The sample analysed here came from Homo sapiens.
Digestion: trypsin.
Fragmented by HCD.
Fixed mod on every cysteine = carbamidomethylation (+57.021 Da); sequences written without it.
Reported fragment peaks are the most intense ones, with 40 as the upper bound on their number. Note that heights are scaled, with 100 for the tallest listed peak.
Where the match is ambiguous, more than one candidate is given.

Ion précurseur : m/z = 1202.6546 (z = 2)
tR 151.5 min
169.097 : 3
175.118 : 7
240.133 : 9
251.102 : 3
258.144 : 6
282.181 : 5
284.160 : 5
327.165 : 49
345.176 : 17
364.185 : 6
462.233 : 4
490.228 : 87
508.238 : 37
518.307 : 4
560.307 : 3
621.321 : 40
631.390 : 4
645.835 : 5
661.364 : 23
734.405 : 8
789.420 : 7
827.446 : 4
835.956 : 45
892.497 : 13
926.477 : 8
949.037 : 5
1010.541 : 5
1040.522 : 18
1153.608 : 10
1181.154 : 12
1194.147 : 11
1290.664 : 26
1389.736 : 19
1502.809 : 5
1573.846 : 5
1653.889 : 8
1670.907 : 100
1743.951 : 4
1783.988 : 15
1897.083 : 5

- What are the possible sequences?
  [+43.0058]-TLSYLLPAIVHINHQPFLER
P(correct): 99%

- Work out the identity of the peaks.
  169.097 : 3 PA internal
175.118 : 7 y1
240.133 : 9 b2-H2O
251.102 : 3 SY internal
258.144 : 6 b2
282.181 : 5 LPA internal
284.160 : 5 n/a
327.165 : 49 b3-H2O
345.176 : 17 b3
364.185 : 6 LSY internal
462.233 : 4 n/a
490.228 : 87 b4-H2O
508.238 : 37 b4
518.307 : 4 PAIVH internal
560.307 : 3 n/a
621.321 : 40 b5
631.390 : 4 PAIVHI internal
645.835 : 5 y10 2+
661.364 : 23 y5
734.405 : 8 b6
789.420 : 7 y6
827.446 : 4 y14-NH3 2+
835.956 : 45 y14 2+
892.497 : 13 y15 2+
926.477 : 8 y7
949.037 : 5 y16 2+
1010.541 : 5 n/a
1040.522 : 18 y8
1153.608 : 10 y9
1181.154 : 12 n/a
1194.147 : 11 prec-NH3 2+
1290.664 : 26 y10
1389.736 : 19 y11
1502.809 : 5 y12
1573.846 : 5 y13
1653.889 : 8 y14-NH3
1670.907 : 100 y14
1743.951 : 4 b15
1783.988 : 15 y15
1897.083 : 5 y16

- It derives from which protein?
  Probable ATP-dependent RNA helicase DDX5 (DDX5, P17844), residues 145 to 164.

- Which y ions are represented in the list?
  y1, y5, y6, y7, y8, y9, y10, y11, y12, y13, y14, y15 and y16.

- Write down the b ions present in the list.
  b2, b3, b4, b5, b6 and b15.

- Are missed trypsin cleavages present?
  Count: 0.